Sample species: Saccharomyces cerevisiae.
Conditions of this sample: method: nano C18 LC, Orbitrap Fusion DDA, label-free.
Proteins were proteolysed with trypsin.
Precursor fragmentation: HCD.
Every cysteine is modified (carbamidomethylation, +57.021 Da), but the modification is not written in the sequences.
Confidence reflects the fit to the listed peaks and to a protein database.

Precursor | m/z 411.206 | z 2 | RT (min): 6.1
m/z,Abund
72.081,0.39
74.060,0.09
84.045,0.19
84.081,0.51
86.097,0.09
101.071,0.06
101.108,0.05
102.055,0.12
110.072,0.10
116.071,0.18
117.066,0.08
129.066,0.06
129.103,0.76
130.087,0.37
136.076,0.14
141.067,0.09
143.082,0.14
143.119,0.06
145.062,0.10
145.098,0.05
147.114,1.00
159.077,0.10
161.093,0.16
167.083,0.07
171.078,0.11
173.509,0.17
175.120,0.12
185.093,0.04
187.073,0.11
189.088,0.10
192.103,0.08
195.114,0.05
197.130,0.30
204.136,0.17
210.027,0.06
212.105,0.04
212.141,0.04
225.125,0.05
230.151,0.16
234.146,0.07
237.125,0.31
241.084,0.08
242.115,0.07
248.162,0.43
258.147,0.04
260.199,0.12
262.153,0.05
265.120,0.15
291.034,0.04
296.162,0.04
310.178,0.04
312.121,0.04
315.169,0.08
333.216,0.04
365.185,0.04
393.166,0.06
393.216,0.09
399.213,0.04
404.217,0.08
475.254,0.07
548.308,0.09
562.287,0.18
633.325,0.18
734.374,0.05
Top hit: STASAAEGK
Reliability: 0.99
Modifications: none
Molecular formula: C32H56N10O15
Matched intensity: 48%
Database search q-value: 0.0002
From protein: 6-phosphogluconolactonase-like protein 2 (SOL2, P37262)
Position in protein: 61-69
Precursor neutral mass: 820.397 Da
Residues whose order the peaks leave open: A6-E7
Interpreted peaks: {"147.114": "y_1", "204.136": "y_2", "404.217": "y_4", "475.254": "y_5", "562.287": "y_6", "633.325": "y_7", "734.374": "y_8", "189.088": "b_2", "129.103": "y_1-H2O", "130.087": "y_1-NH3", "315.169": "y_3-H2O", "171.078": "b_2-H2O", "242.115": "b_3-H2O", "161.093": "a_2", "74.060": "Imm-T", "84.045": "Imm-E-H2O", "84.081": "Imm-K-NH3", "101.108": "Imm-K", "102.055": "Imm-E"}